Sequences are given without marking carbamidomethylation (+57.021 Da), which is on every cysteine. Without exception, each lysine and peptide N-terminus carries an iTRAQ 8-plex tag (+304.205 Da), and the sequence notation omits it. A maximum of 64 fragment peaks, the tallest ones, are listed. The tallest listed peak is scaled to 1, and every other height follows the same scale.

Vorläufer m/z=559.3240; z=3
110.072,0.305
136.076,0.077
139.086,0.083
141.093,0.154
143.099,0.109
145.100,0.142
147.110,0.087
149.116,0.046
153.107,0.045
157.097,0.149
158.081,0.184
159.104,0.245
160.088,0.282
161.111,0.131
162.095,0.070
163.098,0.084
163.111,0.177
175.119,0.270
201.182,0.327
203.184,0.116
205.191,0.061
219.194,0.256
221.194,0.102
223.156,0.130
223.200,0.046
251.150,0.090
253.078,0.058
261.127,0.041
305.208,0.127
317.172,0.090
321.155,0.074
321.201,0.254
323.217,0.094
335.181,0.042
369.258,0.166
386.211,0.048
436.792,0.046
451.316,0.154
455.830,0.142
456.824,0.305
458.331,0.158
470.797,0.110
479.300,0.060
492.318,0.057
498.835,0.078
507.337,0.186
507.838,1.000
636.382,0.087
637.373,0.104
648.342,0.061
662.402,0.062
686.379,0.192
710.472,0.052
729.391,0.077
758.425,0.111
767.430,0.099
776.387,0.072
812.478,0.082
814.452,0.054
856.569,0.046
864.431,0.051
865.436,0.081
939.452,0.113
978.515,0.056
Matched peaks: 175.119: y1, 369.258: b1++, 939.452: y9, 470.797: b3-NH3++, 637.373: b7++, 136.076: immonium Y, 776.387: y8, 648.342: y6, 479.300: b3++, 386.211: y3-NH3
Putative peptide: KYGASGTVER (0.80)

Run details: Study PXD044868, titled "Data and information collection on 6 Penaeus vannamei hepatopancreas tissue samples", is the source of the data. In terms of species, the sample is from Penaeus vannamei. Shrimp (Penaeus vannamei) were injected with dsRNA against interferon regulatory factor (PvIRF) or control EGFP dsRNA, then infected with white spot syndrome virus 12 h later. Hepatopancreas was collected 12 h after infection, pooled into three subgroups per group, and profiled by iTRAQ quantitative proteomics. The sample: material: hepatopancreas; treatment: white spot syndrome virus infection; time: 12 h post infection. Protease: trypsin. Run on Q Exactive HF.